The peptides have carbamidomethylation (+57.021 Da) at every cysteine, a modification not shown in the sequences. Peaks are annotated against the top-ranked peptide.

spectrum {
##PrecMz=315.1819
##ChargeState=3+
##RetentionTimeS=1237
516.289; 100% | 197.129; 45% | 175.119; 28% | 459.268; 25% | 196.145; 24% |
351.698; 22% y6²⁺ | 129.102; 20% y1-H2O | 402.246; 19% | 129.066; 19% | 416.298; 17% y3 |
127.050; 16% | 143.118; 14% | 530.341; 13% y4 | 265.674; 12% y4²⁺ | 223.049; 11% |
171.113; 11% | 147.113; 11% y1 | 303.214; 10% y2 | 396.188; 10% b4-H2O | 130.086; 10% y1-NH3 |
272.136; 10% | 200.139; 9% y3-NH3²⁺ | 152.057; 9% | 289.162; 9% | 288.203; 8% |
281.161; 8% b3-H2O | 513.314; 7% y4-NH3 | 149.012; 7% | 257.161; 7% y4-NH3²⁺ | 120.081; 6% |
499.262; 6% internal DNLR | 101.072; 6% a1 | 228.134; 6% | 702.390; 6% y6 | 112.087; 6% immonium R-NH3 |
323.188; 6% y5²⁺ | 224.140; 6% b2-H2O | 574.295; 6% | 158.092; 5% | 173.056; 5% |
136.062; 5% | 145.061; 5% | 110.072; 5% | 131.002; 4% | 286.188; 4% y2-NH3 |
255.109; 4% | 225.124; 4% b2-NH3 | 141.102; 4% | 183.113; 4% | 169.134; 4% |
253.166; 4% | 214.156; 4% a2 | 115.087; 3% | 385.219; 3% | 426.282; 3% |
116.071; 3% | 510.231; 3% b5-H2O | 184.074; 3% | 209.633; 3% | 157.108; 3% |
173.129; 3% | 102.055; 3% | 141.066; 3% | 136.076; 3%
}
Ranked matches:
- QIGDNLRK (99%)
Elemental formula: C39H70N14O13
Mass error: -0.9 ppm
Matched intensity: 31%
Backbone bonds with an ion: 6 of 7
Observed mass: 942.524 Da
Residues whose order the peaks leave open: Q1-I2

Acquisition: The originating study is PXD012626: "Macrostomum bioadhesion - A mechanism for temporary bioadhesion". The sample is from Macrostomum lignano. Sample details: strain: DV1. Digestion was done with trypsin. Peptides were fragmented with HCD and the spectra were recorded on Q Exactive.